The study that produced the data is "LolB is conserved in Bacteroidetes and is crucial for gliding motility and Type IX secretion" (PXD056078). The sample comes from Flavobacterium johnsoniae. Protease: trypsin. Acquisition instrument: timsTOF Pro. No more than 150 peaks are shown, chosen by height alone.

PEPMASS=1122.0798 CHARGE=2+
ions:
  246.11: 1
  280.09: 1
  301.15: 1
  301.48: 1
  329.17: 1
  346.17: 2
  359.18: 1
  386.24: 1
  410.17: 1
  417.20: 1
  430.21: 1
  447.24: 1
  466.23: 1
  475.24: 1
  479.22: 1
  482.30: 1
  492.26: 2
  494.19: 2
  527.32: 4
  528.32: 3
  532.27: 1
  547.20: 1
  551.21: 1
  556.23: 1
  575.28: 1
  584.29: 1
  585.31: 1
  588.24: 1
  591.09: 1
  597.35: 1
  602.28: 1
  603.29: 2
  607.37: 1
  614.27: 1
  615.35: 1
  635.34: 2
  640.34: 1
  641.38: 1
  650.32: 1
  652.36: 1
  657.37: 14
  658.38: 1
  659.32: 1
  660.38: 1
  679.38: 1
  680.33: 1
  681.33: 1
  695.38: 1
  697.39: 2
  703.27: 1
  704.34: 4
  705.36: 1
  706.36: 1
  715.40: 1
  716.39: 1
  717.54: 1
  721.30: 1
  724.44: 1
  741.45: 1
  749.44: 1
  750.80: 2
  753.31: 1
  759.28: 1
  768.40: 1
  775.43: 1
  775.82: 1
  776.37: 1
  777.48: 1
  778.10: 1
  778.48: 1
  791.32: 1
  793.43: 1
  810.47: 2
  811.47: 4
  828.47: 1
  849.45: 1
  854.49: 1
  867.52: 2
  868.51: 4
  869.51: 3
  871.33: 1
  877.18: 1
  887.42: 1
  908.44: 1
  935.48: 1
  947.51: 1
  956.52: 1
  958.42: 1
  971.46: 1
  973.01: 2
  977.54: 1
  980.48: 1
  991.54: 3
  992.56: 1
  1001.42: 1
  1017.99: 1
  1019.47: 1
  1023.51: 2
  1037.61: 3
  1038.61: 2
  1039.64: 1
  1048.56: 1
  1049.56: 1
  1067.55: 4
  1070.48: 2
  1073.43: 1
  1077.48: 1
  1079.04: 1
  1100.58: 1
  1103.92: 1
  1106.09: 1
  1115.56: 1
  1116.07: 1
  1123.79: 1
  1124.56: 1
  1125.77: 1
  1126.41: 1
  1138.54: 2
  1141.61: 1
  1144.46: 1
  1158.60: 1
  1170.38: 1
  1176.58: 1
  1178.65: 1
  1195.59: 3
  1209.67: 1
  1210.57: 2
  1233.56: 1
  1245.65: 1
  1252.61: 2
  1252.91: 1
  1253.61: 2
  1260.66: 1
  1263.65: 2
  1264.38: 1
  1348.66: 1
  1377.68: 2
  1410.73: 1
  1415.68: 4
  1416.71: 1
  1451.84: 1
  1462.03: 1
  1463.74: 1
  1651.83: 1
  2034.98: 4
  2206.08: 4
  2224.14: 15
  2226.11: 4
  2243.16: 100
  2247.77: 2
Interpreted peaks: 704.34 is y_6; 980.48 is y_8 +YL; 1067.55 is y_9 +S; 1195.59 is y_11 +GA; 1252.61 is y_12 +G; 1415.68 is y_13 +Y; 301.15 is b_4; 527.32 is b_6 +LI; 715.40 is b_8 +ST; 828.47 is b_9 +L; 991.54 is b_10 +Y; 1048.56 is b_11 +G; 1263.65 is b_14 +GAS; 697.39 is b_8-H2O; 810.47 is b_9-H2O; 1158.60 is b_13-H2O; 1245.65 is b_14-H2O; 528.32 is b_6 M+1; 1049.56 is b_11 M+1; 1253.61 is y_12 M+1
Possible sequences:
  SGGVLISTLYGGASYLNLMNGR [good]
PTMs: none
Chemical formula: C98H159N27O31S
Monoisotopic mass: 2242.1416 Da
From protein: TonB-linked outer membrane protein, SusC/RagA family (SAMN05444388_11739, A0A1M5VFT2)
Protein's organism: Flavobacterium johnsoniae
Precursor neutral mass: 2242.145 Da
Order not fixed by the main ion series: S1-V4, S7-T8, G12-A13, Y15-L16, N17-R22